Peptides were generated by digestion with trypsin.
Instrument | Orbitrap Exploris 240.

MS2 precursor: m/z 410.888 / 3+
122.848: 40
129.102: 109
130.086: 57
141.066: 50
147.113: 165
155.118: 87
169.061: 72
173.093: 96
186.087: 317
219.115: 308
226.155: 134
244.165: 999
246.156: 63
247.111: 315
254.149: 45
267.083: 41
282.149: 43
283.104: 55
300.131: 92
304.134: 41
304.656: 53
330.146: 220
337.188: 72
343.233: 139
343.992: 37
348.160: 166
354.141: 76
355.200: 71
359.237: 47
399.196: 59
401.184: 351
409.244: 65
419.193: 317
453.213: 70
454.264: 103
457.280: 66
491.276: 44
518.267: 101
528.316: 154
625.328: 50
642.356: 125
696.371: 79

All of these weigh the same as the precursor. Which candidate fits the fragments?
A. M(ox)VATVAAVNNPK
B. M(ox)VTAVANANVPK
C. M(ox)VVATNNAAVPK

Option B.

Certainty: high
Fragment annotation:
mz,ion
244.165,y2
401.184,b4-H2O
419.193,b4
186.087,AN internal
247.111,b2
219.115,a2
330.146,b3-H2O
348.160,b3
147.113,y1
528.316,y5
343.233,y3
226.155,y2-H2O
642.356,y6
129.102,y1-H2O
454.264,b5-CH4SO
518.267,b5
173.093,TA internal
300.131,NAN internal
696.371,y7-NH3
355.200,b4-CH4SO
457.280,y4
399.196,NANV internal
130.086,y1-NH3
625.328,y6-NH3